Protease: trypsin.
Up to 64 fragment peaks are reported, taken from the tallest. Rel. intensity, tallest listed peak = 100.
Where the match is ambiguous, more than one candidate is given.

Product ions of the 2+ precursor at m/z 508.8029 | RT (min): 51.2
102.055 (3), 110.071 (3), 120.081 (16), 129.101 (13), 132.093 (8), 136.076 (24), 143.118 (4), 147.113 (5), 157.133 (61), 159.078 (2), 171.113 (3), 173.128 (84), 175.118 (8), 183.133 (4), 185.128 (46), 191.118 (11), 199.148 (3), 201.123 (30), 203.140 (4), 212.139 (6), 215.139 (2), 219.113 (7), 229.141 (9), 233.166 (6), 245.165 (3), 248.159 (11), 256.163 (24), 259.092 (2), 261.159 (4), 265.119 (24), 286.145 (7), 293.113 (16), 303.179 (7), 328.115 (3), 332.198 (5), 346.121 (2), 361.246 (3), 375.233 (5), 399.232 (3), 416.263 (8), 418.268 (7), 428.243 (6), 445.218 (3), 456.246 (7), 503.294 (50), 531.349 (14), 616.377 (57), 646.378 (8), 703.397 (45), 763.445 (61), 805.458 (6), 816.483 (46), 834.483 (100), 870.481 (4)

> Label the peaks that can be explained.
173.128 a2 | 816.483 y8 | 703.397 y7 | 201.123 b2 | 531.349 y5 | 129.101 y1-H2O | 248.159 y2 | 646.378 y6 | 418.268 y4 | 147.113 y1 | 361.246 y3

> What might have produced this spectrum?
SLLGN[+0.9840]LGITK
Reliability: 0.99

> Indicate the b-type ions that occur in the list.
b2.